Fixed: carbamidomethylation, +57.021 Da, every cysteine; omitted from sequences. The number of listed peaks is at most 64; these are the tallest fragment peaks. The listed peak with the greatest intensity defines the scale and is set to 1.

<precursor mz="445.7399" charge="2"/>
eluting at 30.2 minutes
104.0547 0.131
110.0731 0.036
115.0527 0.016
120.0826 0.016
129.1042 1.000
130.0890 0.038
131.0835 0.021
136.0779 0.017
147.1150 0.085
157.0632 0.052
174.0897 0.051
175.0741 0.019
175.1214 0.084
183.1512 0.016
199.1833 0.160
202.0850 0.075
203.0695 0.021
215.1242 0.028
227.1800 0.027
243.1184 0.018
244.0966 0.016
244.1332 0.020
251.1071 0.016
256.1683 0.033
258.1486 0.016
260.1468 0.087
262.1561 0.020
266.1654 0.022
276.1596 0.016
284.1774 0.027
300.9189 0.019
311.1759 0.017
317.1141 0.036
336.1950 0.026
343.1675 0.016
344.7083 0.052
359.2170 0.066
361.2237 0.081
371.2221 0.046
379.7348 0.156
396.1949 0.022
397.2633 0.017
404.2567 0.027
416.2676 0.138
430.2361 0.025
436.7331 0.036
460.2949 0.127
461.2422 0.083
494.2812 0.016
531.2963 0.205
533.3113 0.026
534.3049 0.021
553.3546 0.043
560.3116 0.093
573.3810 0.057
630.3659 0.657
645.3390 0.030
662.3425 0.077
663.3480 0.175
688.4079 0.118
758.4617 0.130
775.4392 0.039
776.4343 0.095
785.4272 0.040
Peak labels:
y1 147.1150
y2 276.1596
y4 461.2422
y5 560.3116
y6 688.4079
y6^2 344.7083
b2 203.0695
b4 430.2361
y1-H2O 129.1042
y1-NH3 130.0890
y2-H2O 258.1486
y6-NH3^2 336.1950
y7-H2O 785.4272
a2 175.0741
p-H2O^2 436.7331
Leading candidate: SDKVANEK (likely, 80%)
Measured neutral mass: 889.465 Da

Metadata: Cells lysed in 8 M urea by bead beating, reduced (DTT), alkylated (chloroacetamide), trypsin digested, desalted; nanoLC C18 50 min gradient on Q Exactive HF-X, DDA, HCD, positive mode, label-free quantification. Recorded for this sample: material: bacterial cells; medium: meat simulation medium; time: exponential growth phase. The sample was digested using trypsin. The instrument in this experiment was Q Exactive HF-X; ions were fragmented by HCD.